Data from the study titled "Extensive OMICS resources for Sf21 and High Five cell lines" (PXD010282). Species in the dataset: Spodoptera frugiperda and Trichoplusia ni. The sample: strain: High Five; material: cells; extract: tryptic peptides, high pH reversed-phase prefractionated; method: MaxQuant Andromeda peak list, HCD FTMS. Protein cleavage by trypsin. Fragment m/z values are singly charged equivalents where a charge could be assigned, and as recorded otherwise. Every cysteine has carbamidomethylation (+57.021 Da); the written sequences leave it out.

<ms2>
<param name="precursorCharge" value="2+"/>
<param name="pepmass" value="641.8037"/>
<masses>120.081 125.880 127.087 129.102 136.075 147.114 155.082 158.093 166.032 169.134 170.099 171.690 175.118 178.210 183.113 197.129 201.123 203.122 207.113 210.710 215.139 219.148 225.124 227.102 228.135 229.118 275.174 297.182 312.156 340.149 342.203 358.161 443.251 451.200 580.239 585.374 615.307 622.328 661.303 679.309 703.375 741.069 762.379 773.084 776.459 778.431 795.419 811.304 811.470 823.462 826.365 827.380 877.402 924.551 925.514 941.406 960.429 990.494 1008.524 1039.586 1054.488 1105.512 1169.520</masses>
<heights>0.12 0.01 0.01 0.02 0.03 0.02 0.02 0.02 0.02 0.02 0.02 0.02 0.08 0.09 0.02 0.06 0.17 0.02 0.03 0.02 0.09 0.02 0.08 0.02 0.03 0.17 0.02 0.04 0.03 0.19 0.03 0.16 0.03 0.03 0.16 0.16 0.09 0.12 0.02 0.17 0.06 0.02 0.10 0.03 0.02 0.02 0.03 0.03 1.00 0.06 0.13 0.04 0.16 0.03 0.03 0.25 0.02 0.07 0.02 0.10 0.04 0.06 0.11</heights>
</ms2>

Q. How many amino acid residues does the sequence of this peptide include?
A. Its length is 10 residues.

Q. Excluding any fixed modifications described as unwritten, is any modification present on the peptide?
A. Yes (oxidation on M8).

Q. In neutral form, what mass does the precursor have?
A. With 1.00728 as the proton mass, (m/z − 1.00728) × 2 = 1281.593 Da.

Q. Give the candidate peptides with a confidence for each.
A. LDLDFVEM(+15.99)ER 99%

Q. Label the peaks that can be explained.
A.
941.41 y7
201.12 a2
229.12 b2
679.31 y5
580.24 y4
877.40 y7-CH4SO
826.37 y6
120.08 Imm-F
1169.52 y9
762.38 y6-CH4SO
615.31 y5-CH4SO
175.12 y1
990.49 y8-CH4SO
703.38 b6
1105.51 y9-CH4SO
1054.49 y8
342.20 b3
451.20 y3
661.30 y5-H2O
158.09 y1-NH3